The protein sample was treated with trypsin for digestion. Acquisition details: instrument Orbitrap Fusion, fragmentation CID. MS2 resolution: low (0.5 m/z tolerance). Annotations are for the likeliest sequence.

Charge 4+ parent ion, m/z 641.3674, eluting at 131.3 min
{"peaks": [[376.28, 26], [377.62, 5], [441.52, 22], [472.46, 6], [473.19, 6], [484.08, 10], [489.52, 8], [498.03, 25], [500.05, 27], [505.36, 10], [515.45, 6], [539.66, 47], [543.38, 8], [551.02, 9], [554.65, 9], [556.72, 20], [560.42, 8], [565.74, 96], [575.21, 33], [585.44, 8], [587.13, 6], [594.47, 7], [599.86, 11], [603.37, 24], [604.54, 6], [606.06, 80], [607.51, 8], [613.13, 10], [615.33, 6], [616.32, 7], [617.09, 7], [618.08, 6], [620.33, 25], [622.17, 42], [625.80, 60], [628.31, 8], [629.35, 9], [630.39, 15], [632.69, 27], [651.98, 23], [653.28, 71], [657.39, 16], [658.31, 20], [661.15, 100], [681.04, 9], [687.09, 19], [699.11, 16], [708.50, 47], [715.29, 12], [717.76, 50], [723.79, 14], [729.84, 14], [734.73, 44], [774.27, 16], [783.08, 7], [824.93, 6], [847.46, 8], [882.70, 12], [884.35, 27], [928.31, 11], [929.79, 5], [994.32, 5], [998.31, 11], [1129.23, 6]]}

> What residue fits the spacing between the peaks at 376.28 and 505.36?
The peaks are 129.08 apart, matching glutamate (E) with residue mass 129.04.

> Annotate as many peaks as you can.
376.28: y1, 505.36: y2, 606.06: y3, 661.15: y8++, 717.76: y9++, 783.08: y10++, 560.42: y11+++, 603.37: y12+++, 543.38: b3, 658.31: b4, 884.35: b6, 998.31: b7, 565.74: b8++, 622.17: b9++, 657.39: b10++, 651.98: y8-H2O++

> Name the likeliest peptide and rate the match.
[+229.1629]-TLVDPENMLATANK[+229.1629]TEK[+229.1629] (0.99)